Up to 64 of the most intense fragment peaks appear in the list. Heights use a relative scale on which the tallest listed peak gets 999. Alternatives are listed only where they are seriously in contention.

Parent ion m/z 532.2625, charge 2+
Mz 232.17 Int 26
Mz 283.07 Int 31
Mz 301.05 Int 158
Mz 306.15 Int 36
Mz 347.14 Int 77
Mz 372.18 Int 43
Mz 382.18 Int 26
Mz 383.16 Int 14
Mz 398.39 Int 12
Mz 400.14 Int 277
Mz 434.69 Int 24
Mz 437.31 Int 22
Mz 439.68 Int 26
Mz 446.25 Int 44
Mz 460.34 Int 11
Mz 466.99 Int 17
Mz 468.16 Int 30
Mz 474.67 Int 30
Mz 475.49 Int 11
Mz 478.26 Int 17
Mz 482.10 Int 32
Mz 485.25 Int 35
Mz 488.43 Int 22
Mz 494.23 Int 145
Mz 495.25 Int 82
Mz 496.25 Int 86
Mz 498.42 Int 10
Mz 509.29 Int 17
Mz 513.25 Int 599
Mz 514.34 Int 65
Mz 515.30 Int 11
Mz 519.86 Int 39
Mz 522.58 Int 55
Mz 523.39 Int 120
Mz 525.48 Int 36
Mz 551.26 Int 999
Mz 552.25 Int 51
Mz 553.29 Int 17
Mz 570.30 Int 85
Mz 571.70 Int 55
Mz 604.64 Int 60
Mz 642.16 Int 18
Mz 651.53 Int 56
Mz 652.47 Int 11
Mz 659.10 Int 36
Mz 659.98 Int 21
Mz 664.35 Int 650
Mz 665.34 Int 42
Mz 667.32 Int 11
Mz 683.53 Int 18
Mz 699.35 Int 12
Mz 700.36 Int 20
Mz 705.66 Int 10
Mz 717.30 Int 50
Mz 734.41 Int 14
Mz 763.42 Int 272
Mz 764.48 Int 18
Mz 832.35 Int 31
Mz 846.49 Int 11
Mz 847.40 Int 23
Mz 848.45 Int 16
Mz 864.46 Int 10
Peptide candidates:
  DGQVLGFDGR: 0.99
Monoisotopic mass: 1062.5094 Da | Precursor error: +1.0 ppm | Explained intensity: 79% | Bonds covered: 7 of 9 | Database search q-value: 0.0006 | Residues the ladder does not order: D1-G2, G9-R10
Assigned peaks:
m/z 232.17: y(2)
m/z 283.07: b(3)-H2O
m/z 301.05: b(3)
m/z 347.14: y(3)
m/z 372.18: a(4)
m/z 400.14: b(4)
m/z 446.25: y(8)^2
m/z 485.25: a(5)
m/z 494.23: y(4)
m/z 496.25: b(5)-NH3
m/z 513.25: b(5)
m/z 514.34: b(5) isotope
m/z 523.39: prec-H2O^2
m/z 551.26: y(5)
m/z 570.30: b(6)
m/z 664.35: y(6)
m/z 665.34: y(6) isotope
m/z 717.30: b(7)
m/z 763.42: y(7)
m/z 764.48: y(7) isotope
m/z 832.35: b(8)

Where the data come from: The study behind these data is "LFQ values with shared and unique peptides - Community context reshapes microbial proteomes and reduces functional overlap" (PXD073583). The digesting enzyme was trypsin. Fragmentation method: CID. Fragments were measured at unit resolution, so match them within 0.5 m/z.